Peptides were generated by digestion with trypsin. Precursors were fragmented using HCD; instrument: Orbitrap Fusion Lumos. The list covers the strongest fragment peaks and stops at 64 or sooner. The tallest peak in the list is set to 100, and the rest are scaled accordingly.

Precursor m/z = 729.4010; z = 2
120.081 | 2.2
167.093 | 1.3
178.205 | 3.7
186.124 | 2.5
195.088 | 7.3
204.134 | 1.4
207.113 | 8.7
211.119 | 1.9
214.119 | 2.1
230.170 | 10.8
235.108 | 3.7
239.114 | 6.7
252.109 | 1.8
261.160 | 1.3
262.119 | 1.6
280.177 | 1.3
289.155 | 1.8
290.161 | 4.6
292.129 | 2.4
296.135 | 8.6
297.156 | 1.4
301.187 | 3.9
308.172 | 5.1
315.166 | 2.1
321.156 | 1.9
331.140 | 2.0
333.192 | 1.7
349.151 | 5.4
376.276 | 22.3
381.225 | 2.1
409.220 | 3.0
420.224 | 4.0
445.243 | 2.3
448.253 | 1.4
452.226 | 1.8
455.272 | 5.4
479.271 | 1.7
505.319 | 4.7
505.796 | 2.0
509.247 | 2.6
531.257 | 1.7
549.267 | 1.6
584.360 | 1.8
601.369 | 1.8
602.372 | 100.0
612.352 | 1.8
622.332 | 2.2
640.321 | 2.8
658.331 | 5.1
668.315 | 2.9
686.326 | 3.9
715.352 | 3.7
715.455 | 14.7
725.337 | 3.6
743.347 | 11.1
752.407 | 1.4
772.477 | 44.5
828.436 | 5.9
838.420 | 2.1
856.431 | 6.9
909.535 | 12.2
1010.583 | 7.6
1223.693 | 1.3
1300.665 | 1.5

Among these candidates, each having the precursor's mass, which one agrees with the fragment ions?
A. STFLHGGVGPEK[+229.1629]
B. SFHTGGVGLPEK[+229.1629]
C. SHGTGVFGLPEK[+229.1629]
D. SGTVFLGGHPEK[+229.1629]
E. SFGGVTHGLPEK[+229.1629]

Option E.

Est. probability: 0.99
Matched peaks:
  602.372 y3
  772.477 y5
  376.276 y1
  715.455 y4
  909.535 y6
  743.347 b8
  230.170 cleaved tag
  207.113 a2
  296.135 internal-THG
  1010.583 y7
  195.088 internal-HG
  856.431 b9
  239.114 internal-TH
  828.436 a9
  349.151 b4
  455.272 y6^2
  658.331 a7
  308.172 internal-HGL
  505.319 y2
  686.326 b7
  715.352 a8
  235.108 b2
  725.337 b8-18
  409.220 internal-THGL
  668.315 b7-18
  292.129 b3
  120.081 immonium F
  214.119 internal-GGV
  315.166 internal-GGVT
  838.420 b9-18
  331.140 b4-18
  505.796 y7^2
  211.119 internal-TH-28
  321.156 a4
  584.360 y3-18
  612.352 y10^2
  531.257 b6-18
  262.119 internal-FGG
  549.267 b6
  1223.693 y10
  167.093 internal-HG-28